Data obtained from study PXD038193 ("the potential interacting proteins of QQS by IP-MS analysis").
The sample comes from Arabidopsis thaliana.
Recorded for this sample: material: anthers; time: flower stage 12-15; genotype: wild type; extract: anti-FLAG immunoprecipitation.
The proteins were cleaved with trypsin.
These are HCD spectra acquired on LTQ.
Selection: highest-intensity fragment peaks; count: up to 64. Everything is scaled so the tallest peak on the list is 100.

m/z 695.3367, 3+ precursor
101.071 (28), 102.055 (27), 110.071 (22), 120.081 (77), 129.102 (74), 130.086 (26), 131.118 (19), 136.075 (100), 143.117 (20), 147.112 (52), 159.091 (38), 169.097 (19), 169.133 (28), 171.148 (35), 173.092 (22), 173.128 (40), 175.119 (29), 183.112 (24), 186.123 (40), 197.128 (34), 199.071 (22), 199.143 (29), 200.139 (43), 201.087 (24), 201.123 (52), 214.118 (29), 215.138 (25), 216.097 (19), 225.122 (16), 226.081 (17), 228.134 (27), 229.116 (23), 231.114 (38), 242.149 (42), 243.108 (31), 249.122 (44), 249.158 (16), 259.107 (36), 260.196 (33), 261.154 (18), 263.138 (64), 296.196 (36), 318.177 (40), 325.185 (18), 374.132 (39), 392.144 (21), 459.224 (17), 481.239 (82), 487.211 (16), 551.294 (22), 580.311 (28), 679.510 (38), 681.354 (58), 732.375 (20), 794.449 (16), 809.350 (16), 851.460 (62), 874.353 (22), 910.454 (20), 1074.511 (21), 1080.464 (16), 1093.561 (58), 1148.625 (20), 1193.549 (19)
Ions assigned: {"Q immonium": 101.071, "a1": 102.055, "F immonium": 120.081, "y1-H2O": 129.102, "y1-NH3": 130.086, "Y immonium": 136.075, "y1": 147.112, "a2": 249.122, "b2-H2O": 259.107, "y2": 261.154, "y3": 318.177, "b3-H2O": 374.132, "b3": 392.144, "y4": 481.239, "y5": 580.311, "y6": 681.354, "y8": 851.460, "b8-H2O": 874.353, "y10": 1093.561}
Interpretation: EFDLDGNTVNQGLTVYGNK 99%
Mods: none; Elemental formula: C90H138N24O33; Error: +1.2 ppm; Matched intensity: 42%; Bond coverage: 9 of 18; Neutral mass: 2082.988 Da; Stretches of unproven order: E1-D3, L4-V9, N10-Q11, G12-L13